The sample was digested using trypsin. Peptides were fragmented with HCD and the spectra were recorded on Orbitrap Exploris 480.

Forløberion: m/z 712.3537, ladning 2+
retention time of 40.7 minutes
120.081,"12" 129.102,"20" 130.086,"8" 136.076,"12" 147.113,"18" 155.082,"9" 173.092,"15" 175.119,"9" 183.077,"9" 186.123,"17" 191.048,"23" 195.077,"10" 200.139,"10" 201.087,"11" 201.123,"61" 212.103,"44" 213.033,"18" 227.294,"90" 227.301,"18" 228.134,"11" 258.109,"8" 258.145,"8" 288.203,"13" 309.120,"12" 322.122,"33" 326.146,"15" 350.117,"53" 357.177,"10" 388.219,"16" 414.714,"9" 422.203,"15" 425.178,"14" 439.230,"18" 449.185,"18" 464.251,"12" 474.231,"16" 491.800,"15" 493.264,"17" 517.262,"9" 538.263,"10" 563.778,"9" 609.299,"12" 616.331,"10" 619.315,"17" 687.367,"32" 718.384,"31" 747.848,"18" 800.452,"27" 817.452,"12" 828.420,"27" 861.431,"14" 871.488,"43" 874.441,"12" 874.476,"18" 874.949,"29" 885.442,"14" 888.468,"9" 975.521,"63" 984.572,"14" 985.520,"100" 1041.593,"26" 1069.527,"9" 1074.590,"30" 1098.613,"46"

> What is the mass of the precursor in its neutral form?
1422.693 Da, where the mass equals 2 times (m/z − 1.00728).

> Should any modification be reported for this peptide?
Yes, it carries oxidation on M1 and oxidation on W2.

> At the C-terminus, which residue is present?
Arginine (R)

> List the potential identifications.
{"M[Oxidation]W[Oxidation]VTGVVTQGASR": "highly likely"}

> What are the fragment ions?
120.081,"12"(n/a) 129.102,"20"(n/a) 130.086,"8"(n/a) 136.076,"12"(n/a) 147.113,"18"(n/a) 155.082,"9"(n/a) 173.092,"15"(n/a) 175.119,"9"(y1) 183.077,"9"(n/a) 186.123,"17"(n/a) 191.048,"23"(n/a) 195.077,"10"(n/a) 200.139,"10"(n/a) 201.087,"11"(n/a) 201.123,"61"(n/a) 212.103,"44"(n/a) 213.033,"18"(n/a) 227.294,"90"(n/a) 227.301,"18"(n/a) 228.134,"11"(n/a) 258.109,"8"(n/a) 258.145,"8"(internal VTG) 288.203,"13"(n/a) 309.120,"12"(n/a) 322.122,"33"(a2) 326.146,"15"(n/a) 350.117,"53"(b2) 357.177,"10"(n/a) 388.219,"16"(n/a) 414.714,"9"(n/a) 422.203,"15"(n/a) 425.178,"14"(n/a) 439.230,"18"(n/a) 449.185,"18"(b3) 464.251,"12"(n/a) 474.231,"16"(n/a) 491.800,"15"(n/a) 493.264,"17"(n/a) 517.262,"9"(n/a) 538.263,"10"(n/a) 563.778,"9"(n/a) 609.299,"12"(n/a) 616.331,"10"(n/a) 619.315,"17"(y6) 687.367,"32"(n/a) 718.384,"31"(y7) 747.848,"18"(n/a) 800.452,"27"(n/a) 817.452,"12"(y8) 828.420,"27"(n/a) 861.431,"14"(n/a) 871.488,"43"(n/a) 874.441,"12"(n/a) 874.476,"18"(y9) 874.949,"29"(n/a) 885.442,"14"(n/a) 888.468,"9"(n/a) 975.521,"63"(y10) 984.572,"14"(n/a) 985.520,"100"(n/a) 1041.593,"26"(n/a) 1069.527,"9"(n/a) 1074.590,"30"(y11) 1098.613,"46"(n/a)

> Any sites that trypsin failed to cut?
None were missed.

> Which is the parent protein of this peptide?
Lactadherin (MFGE8, Q08431), residues 136 to 148.